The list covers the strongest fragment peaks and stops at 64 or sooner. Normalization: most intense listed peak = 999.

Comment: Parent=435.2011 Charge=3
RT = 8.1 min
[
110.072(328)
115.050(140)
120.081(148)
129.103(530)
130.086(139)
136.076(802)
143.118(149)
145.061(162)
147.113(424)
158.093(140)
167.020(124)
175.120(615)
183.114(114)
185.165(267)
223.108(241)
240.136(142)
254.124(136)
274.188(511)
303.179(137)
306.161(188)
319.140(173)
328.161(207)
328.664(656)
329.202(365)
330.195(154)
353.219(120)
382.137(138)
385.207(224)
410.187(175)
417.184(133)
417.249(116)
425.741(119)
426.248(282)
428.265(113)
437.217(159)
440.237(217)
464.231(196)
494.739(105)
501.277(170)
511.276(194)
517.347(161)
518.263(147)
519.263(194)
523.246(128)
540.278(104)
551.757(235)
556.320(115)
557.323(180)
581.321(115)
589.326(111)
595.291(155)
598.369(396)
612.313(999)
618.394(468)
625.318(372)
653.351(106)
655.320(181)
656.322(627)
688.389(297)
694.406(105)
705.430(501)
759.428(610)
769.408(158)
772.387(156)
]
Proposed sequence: GGSGGDTFNAHQR 0.99
Modified residues: none; Theoretical neutral mass: 1302.5701 Da; Precursor error: +8.7 ppm; Bond coverage: 11 of 12; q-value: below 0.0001; Source protein: Outer membrane porin (DVU_0797, Q72DY2); Protein positions: 50-62; Precursor neutral mass: 1302.581 Da; Order not shown by the fragments: none
What each peak is: y1 175.12; y5 625.32; Imm-H 110.07; y10²⁺ 551.76; y3 440.24; y4 511.28; y7²⁺ 437.22; y6 772.39; Imm-F 120.08; b2 115.05; y1-NH3 158.09; y2 303.18; y9²⁺ 523.25; y8²⁺ 494.74

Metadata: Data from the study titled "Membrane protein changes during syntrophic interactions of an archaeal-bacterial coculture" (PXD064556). The study's record names Nitratidesulfovibrio vulgaris str. Hildenborough and Methanococcus maripaludis S2. The sample: material: whole cells; medium: CCMA medium, anaerobic, 37 °C; time: stationary phase. The peptides come from proteins digested with trypsin. Data were collected with HCD fragmentation on Orbitrap Exploris 480.